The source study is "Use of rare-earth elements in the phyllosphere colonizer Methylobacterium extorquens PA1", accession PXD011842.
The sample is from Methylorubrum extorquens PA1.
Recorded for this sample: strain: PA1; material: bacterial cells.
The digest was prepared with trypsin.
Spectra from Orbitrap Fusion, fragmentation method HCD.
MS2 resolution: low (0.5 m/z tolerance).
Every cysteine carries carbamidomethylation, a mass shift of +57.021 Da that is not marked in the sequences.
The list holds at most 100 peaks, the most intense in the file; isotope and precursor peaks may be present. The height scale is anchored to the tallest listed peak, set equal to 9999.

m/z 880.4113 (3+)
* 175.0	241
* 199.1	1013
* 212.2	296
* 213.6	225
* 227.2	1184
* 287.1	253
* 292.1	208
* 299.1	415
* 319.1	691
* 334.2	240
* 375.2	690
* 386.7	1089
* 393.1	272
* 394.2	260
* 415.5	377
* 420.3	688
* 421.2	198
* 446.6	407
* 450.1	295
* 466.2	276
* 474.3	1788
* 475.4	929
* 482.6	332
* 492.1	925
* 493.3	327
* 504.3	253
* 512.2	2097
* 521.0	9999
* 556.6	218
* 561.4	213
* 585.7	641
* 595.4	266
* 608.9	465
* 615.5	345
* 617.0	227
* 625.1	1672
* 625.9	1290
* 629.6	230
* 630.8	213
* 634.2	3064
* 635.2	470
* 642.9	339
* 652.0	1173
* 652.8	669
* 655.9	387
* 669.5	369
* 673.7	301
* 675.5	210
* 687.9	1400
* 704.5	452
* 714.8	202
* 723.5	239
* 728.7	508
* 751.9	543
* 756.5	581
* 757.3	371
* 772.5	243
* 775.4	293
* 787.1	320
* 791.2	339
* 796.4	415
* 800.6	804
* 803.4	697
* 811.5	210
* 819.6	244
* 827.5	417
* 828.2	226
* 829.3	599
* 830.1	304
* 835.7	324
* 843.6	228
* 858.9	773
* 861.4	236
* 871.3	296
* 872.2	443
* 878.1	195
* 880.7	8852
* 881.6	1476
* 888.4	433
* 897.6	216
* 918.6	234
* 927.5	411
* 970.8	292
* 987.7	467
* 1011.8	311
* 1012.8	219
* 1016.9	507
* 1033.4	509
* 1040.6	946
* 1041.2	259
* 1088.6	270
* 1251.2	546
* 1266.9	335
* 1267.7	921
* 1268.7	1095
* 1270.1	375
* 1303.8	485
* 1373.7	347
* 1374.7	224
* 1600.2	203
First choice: VLRPDFEICDGAPEPNGPGGGGQGSR
Estimated probability: 0.99
Mods: only the fixed ones; Chemical formula: C110H171N35O39S; Precursor mass error: -2.8 ppm; Intensity explained: 31%; Species: Methylorubrum extorquens; Order not shown by the fragments: V1-P4, D5-G11, P13-E14, P15-G17, P18-G20, G22-Q23, G24-S25
Marked peaks: 175.0 y1+, 319.1 y3+, 386.7 y9++, 466.2 b4+, 504.3 y5+, 521.0 y12++, 561.4 y6+, 625.1 y14-H2O++ or y14-NH3++, 634.2 y14++, 652.0 b11++, 669.5 y15++, 772.5 y9+, 800.6 b14++, 1040.6 y12+, 1373.7 b12+, 1374.7 b12+ isotope